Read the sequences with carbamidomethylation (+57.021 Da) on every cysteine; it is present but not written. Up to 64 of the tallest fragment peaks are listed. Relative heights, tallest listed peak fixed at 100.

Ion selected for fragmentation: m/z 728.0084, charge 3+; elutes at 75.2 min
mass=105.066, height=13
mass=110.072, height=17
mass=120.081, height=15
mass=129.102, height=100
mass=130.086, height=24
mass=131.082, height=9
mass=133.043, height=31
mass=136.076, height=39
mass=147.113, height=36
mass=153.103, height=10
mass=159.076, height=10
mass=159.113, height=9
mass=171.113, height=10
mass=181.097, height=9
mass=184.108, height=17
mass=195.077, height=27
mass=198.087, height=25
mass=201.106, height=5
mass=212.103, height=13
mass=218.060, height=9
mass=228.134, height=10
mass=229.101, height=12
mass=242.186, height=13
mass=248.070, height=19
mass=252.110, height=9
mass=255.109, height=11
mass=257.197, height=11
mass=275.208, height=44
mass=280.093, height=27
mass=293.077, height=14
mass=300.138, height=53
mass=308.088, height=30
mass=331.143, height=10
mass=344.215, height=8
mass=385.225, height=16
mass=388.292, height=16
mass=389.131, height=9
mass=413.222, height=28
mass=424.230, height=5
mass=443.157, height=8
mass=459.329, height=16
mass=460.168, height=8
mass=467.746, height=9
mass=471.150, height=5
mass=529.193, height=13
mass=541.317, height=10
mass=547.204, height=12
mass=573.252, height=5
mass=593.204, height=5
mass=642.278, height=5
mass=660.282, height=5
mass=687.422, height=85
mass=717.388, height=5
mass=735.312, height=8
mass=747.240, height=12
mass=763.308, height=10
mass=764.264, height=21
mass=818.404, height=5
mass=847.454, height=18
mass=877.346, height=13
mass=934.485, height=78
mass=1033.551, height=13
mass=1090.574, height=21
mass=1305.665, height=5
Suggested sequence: NPDGYCGLGGTGVSCPMAIKK, 0.99
Mods: only the fixed ones | Chemical formula: C91H148N26O30S3 | Monoisotopic mass: 2181.0017 Da | Precursor error: +0.8 ppm | Explained intensity: 76% | Backbone bonds with an ion: 13 of 20 | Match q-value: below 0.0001 | Species: Mus musculus | Neutral mass: 2181.003 Da
Peak annotations: {"y1-H2O": 129.102, "y1-NH3": 130.086, "internal GT-CO": 131.082, "immonium C(cam)": 133.043, "immonium Y": 136.076, "y1": 147.113, "internal GT": 159.076, "internal GL": 171.113, "a2": 184.108, "b2-NH3": 195.077, "internal PM-CO": 201.106, "b2": 212.103, "internal CG": 218.060, "internal GLG": 228.134, "internal PM": 229.101, "internal IK": 242.186, "internal SC": 248.070, "y2-H2O": 257.197, "y2": 275.208, "internal PMA": 300.138, "internal CGL": 331.143, "y6²⁺": 344.215, "y3": 388.292, "internal CPM": 389.131, "internal PMAI": 413.222, "y7²⁺": 424.230, "y4": 459.329, "internal CPMA": 460.168, "y8²⁺": 467.746, "internal PMAIK": 541.317, "internal PDGYC": 593.204, "y6": 687.422, "b7-NH3": 747.240, "b7": 764.264, "y16²⁺": 818.404, "y7": 847.454, "b8": 877.346, "y8": 934.485, "y9": 1033.551, "y10": 1090.574, "y13": 1305.665}

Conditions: The origin of the sample is Mus musculus. The sample: fraction: SAX fraction pH 11. The digest was prepared with trypsin. Dissociation method: HCD.